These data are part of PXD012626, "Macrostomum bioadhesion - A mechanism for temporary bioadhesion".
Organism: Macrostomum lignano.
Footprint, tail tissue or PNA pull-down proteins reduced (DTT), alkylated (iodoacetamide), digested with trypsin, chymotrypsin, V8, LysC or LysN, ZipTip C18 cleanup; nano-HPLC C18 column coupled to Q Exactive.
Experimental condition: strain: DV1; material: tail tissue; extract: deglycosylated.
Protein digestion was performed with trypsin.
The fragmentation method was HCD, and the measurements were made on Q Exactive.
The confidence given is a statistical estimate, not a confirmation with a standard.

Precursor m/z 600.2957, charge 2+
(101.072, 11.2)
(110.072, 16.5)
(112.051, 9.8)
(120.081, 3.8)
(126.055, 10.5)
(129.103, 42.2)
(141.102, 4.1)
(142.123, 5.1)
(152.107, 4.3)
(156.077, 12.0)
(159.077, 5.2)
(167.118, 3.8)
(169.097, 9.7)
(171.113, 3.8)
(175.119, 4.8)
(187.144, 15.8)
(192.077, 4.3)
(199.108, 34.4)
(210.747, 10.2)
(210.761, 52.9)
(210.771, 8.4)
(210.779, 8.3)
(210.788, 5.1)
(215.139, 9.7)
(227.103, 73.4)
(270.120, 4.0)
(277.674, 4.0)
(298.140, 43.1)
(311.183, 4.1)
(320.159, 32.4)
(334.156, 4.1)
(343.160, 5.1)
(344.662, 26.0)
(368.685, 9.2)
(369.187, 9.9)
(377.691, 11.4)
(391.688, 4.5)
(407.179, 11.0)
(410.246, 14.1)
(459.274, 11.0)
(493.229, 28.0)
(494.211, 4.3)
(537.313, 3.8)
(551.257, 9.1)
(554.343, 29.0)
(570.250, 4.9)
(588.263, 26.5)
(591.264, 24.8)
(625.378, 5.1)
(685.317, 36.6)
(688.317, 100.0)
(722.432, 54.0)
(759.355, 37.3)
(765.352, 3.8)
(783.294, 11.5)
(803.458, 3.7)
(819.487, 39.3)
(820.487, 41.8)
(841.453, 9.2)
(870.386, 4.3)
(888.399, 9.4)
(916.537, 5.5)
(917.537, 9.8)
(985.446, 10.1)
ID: LTPEAPPSHGGH
Confidence: 99%
Also possible: none
Mods: none | Elemental formula: C52H78N16O17 | Calculated mass: 1198.5731 Da | Precursor mass error: +3.1 ppm | Intensity explained: 33% | Cleavages seen: 9 of 11 | Measured neutral mass: 1198.577 Da
Assignments:
110.072 → immonium H
156.077 → y_1+
187.144 → a_2+
215.139 → b_2+
270.120 → y_3+
298.140 → int(PEA)
344.662 → y_7++
407.179 → y_4+
493.229 → y_10++
494.211 → y_5+
591.264 → y_6+
688.317 → y_7+
759.355 → y_8+
870.386 → y_9-H2O+
888.399 → y_9+
985.446 → y_10+